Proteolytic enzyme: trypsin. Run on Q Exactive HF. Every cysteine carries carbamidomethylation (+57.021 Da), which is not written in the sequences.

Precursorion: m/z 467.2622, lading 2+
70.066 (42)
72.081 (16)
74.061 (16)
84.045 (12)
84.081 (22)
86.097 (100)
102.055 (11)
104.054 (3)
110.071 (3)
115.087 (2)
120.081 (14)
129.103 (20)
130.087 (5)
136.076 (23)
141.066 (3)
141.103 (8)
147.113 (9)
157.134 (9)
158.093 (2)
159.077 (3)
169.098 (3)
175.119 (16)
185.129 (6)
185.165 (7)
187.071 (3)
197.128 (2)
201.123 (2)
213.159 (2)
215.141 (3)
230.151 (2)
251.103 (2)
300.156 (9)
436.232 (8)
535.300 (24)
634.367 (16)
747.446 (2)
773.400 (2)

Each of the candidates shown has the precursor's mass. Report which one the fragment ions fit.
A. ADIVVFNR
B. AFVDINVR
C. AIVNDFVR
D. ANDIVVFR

A

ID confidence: very high
Peaks accounted for:
175.119,y1
436.232,y3
535.300,y4
634.367,y5
747.446,y6
187.071,b2
300.156,b3
158.093,y1-17
159.077,a2
185.165,IV-28 internal
213.159,IV internal
72.081,Imm-V
86.097,Imm-L/I
120.081,Imm-F